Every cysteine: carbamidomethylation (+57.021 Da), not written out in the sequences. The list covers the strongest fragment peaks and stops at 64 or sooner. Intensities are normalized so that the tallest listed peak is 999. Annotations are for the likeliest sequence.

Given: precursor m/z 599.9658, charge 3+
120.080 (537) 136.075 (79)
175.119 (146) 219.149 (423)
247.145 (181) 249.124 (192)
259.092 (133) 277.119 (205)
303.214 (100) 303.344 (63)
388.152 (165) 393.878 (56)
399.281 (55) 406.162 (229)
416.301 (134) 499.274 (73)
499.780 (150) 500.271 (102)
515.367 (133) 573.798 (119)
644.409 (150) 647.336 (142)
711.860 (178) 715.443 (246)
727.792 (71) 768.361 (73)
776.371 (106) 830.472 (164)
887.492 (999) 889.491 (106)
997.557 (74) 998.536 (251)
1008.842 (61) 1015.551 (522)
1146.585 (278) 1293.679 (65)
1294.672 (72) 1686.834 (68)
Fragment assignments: 175.119 (y1) | 303.214 (y2) | 416.301 (y3) | 515.367 (y4) | 644.409 (y5) | 715.443 (y6) | 830.472 (y7) | 887.492 (y8) | 1015.551 (y9) | 1146.585 (y10) | 573.798 (y10++) | 1293.679 (y11) | 647.336 (y11++) | 711.860 (y12++) | 776.371 (y13++) | 247.145 (b2) | 997.557 (y9-H2O) | 998.536 (y9-NH3) | 499.274 (y9-H2O++) | 219.149 (a2) | 249.124 (FE-CO internal) | 259.092 (EE internal) | 277.119 (FE internal) | 388.152 (FEE-H2O internal) | 406.162 (FEE internal) | 120.080 (imm. F) | 1294.672 (y11 isotope)
Peptide matches:
  VFEEFMQGDAEVLKR (prob. 99%)
Modifications: none
Chemical formula: C80H124N20O25S
Theoretical neutral mass: 1796.8767 Da
Error: -0.6 ppm
Explained intensity: 87%
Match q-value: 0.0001
Protein: Inositol-trisphosphate 3-kinase A (Itpka, P17105)
Organism: Rattus norvegicus
Residues whose order the peaks leave open: V1-F2

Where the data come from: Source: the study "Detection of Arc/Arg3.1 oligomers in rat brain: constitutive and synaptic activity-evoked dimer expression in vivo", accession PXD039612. Organism of origin: Rattus norvegicus. Proteins were proteolysed with trypsin. Run on Orbitrap Exploris 480, fragmented with HCD.